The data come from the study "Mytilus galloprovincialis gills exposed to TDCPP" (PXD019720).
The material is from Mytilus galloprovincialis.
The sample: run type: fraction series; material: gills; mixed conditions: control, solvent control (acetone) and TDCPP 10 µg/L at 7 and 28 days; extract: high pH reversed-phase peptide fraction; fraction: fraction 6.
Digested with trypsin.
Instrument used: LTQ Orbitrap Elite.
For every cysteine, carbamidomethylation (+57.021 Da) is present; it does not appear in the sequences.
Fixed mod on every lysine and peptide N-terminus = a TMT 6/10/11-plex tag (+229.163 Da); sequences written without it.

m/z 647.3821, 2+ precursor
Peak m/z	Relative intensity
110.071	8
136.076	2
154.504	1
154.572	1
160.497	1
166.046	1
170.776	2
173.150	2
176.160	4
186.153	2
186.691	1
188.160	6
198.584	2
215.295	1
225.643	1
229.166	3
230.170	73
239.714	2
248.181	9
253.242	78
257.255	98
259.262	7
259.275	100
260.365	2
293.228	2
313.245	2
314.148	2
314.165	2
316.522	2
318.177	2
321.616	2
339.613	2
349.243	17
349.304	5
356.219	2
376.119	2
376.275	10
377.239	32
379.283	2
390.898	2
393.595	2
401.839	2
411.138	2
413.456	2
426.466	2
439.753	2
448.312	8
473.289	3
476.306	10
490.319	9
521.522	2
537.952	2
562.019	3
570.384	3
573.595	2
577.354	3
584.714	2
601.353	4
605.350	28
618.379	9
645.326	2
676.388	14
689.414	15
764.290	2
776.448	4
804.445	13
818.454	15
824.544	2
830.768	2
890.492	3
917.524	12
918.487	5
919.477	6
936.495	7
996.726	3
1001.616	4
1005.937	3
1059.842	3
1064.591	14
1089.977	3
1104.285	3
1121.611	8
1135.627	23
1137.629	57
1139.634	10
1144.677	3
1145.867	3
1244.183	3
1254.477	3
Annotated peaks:
* 376.275 = y1 +K
* 490.319 = y2 +N
* 618.379 = y3 +Q
* 689.414 = y4 +A
* 818.454 = y5 +E
* 917.524 = y6 +V
* 377.239 = b1 +F
* 476.306 = b2 +V
* 605.350 = b3 +E
* 676.388 = b4 +A
* 804.445 = b5 +Q
* 918.487 = b6 +N
* 473.289 = y2-17
* 601.353 = y3-17
* 349.243 = a1
* 448.312 = a2
* 577.354 = a3
* 776.448 = a5
* 890.492 = a6
* 314.148 = internal AQN
* 230.170 = tag ion
Peptide matches:
  FVEAQNK, probability 0.99
Mods: only the fixed ones
Molecular formula: C53[13C]8H98N12[15N]2O16
Theoretical neutral mass: 1292.7494 Da
Precursor mass error: +0.2 ppm
Bonds covered: 6 of 6
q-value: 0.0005
Source protein: Uncharacterized protein (MGAL_10B077567, A0A8B6HIW0)